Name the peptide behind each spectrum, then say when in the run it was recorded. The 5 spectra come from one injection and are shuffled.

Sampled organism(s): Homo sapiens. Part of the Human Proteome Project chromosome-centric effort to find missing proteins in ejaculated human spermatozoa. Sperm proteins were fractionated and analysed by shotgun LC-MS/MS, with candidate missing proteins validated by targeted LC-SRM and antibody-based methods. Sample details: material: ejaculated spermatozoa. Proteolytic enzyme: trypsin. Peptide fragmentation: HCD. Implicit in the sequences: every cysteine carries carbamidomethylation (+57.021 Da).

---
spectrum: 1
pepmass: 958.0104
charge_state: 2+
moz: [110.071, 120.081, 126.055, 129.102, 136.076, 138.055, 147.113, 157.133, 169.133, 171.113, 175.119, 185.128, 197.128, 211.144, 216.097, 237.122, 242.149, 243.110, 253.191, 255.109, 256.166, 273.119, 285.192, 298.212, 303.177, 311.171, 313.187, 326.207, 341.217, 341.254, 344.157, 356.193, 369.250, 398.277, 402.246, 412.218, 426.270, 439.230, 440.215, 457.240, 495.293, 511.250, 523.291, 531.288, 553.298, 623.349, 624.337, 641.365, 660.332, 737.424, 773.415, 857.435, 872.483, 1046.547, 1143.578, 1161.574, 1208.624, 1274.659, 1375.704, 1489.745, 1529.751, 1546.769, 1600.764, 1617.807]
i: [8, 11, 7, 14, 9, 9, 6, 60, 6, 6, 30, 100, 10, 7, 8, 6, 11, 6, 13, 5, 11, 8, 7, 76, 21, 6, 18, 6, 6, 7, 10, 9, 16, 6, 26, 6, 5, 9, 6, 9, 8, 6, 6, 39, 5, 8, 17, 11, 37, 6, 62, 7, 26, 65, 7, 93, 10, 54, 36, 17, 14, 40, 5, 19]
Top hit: AILAGNTLDSSVLEEVQR 99%
Fragment assignments: a2+ 157.133, y1+ 175.119, b2+ 185.128, int(NT) 216.097, int(LAG) 242.149, int(AGN) 243.110, int(GNT-H2O) 255.109, int(GNT) 273.119, b3+ 298.212, y2+ 303.177, a4+ 341.254, int(AGNT) 344.157, int(LAGN) 356.193, b4+ 369.250, a5+ 398.277, y3+ 402.246, b5+ 426.270, b6-NH3+ 523.291, y4+ 531.288, b7-H2O+ 623.349, b7-NH3+ 624.337, b7+ 641.365, y5+ 660.332, b8-NH3+ 737.424, y6+ 773.415, y16-NH3++ 857.435, y7+ 872.483, y9+ 1046.547, y10+ 1161.574, y11+ 1274.659, y12+ 1375.704, y13+ 1489.745, y14-NH3+ 1529.751, y14+ 1546.769, y15+ 1617.807
RT (min): 210.1

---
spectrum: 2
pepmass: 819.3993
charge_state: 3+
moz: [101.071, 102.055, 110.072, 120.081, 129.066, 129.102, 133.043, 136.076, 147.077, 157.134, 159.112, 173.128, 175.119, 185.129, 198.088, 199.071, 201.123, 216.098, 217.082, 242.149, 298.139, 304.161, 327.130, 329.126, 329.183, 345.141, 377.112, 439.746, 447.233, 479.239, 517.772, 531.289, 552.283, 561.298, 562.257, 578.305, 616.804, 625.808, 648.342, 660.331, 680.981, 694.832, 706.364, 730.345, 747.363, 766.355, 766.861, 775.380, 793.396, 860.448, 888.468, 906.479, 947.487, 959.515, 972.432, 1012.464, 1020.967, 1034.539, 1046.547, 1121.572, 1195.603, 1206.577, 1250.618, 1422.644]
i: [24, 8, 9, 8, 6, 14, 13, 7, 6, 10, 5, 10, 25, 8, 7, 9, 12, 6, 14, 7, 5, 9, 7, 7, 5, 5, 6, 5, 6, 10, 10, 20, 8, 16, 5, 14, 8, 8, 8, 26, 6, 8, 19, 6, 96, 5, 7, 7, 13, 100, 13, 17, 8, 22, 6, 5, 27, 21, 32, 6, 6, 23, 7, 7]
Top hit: VNQHVQSLQSECSVLSENLER 99%
Fragment assignments: imm Q 101.071, imm E 102.055, imm H 110.072, imm C(cam) 133.043, int(SL-CO) 173.128, y1+ 175.119, int(QS-H2O) 198.088, int(SE-H2O) 199.071, int(SL) 201.123, int(QS) 216.098, int(SE) 217.082, int(LQ) 242.149, y2+ 304.161, int(QSE-H2O) 327.130, int(QSL) 329.183, int(QSE) 345.141, int(SEC) 377.112, b4+ 479.239, b9++ 517.772, y4+ 531.289, b10-H2O++ 552.283, b5+ 578.305, b11-H2O++ 616.804, b11++ 625.808, y5+ 660.331, b6+ 706.364, y6+ 747.363, y13-H2O++ 766.861, b7-H2O+ 775.380, b7+ 793.396, y7+ 860.448, b8-H2O+ 888.468, b8+ 906.479, y8+ 959.515, b9+ 1034.539, y9+ 1046.547, b10+ 1121.572, y10+ 1206.577, b11+ 1250.618, y12+ 1422.644
RT (min): 164.5

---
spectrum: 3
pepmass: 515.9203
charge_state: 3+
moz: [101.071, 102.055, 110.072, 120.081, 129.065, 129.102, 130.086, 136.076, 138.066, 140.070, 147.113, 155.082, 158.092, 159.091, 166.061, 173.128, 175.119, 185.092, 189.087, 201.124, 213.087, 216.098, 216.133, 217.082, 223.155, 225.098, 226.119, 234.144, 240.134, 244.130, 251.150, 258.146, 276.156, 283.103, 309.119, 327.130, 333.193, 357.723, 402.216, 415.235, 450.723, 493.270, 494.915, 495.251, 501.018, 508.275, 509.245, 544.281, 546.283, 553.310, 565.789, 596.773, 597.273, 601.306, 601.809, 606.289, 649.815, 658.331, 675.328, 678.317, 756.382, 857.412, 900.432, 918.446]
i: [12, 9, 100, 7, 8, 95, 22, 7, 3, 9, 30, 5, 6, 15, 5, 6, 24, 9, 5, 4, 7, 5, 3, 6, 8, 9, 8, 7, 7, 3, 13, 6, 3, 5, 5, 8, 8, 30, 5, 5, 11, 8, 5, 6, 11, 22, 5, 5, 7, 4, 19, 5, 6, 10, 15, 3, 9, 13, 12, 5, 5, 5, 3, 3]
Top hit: ETNADWDGRPTKR 99%
Fragment assignments: a1+ 102.055, y1-NH3+ 158.092, imm W 159.091, y1+ 175.119, b2-H2O+ 213.087, b3-H2O+ 327.130, y6++ 357.723, y7++ 415.235, y8++ 508.275, y9++ 565.789, y10++ 601.306, y10++ isotope 601.809, y11-NH3++ 649.815, y11++ 658.331
RT (min): 44.5

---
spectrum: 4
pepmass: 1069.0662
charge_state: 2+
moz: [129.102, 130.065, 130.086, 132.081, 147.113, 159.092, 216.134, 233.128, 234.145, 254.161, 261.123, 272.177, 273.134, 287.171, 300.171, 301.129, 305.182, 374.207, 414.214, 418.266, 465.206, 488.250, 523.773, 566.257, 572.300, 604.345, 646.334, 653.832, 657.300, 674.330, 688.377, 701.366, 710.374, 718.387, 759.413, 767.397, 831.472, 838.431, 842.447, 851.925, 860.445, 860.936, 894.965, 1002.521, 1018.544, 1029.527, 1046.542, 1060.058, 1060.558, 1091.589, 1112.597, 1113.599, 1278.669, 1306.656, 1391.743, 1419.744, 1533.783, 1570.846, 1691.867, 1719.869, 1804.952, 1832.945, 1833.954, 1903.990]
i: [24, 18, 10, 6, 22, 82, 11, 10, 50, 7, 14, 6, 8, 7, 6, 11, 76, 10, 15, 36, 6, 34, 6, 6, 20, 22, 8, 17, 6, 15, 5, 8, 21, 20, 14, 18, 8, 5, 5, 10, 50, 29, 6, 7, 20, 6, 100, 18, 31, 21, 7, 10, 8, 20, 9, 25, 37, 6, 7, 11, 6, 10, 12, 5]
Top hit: RPGIYTATWPYLNWIASK 99%
Fragment assignments: y1-H2O+ 129.102, y1-NH3+ 130.086, y1+ 147.113, imm W 159.092, y2-H2O+ 216.134, int(PY-CO) 233.128, y2+ 234.145, b2+ 254.161, int(PY) 261.123, int(WI-CO) 272.177, int(NW-CO) 273.134, y3-H2O+ 287.171, int(WI) 300.171, int(NW) 301.129, y3+ 305.182, int(PYL) 374.207, int(LNW) 414.214, y4+ 418.266, int(PYLN) 488.250, b9++ 523.773, b10++ 572.300, y5+ 604.345, b11++ 653.832, int(PYLNW) 674.330, b6+ 688.377, y6-NH3+ 701.366, b12++ 710.374, y6+ 718.387, b7+ 759.413, b13++ 767.397, y7+ 831.472, b8-H2O+ 842.447, b14-NH3++ 851.925, a9+ 1018.544, b9+ 1046.542, prec-H2O++ 1060.058, prec-NH3++ 1060.558, y9+ 1091.589, a11+ 1278.669, b11+ 1306.656, a12+ 1391.743, b12+ 1419.744, b13+ 1533.783, a14+ 1691.867, b14+ 1719.869, a15+ 1804.952, b15+ 1832.945, b15+ isotope 1833.954, b16+ 1903.990
RT (min): 242.0

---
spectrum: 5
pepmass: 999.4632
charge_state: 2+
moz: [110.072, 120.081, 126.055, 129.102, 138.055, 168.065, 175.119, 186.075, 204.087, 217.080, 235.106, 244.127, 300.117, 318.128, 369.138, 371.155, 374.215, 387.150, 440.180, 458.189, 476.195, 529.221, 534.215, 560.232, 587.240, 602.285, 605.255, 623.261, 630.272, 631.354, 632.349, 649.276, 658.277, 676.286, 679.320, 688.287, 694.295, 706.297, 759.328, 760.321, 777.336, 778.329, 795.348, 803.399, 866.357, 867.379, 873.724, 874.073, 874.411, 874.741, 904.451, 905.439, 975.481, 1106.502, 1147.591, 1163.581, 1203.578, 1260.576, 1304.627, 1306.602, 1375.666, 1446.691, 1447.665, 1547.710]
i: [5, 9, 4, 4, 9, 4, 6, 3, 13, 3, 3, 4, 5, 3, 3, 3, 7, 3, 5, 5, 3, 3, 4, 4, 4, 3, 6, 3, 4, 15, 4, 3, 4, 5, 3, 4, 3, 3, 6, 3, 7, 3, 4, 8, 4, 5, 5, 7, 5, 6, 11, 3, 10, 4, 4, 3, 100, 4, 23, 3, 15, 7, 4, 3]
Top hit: FSSETAATPMATGDSAVAQR 99%
Fragment assignments: imm F 120.081, y1+ 175.119, int(SE) 217.080, b2+ 235.106, int(TAA) 244.127, int(SET-H2O) 300.117, int(SET) 318.128, y3+ 374.215, b5-H2O+ 534.215, y12++ 602.285, b6-H2O+ 605.255, b6+ 623.261, y6+ 631.354, b7-H2O+ 676.286, y14-H2O++ 679.320, b7+ 694.295, b8-H2O+ 777.336, b8+ 795.348, y8+ 803.399, b9-H2O+ 874.411, y9+ 904.451, y10+ 975.481, y12+ 1203.578, y13+ 1304.627, y14+ 1375.666, y15+ 1446.691
RT (min): 123.3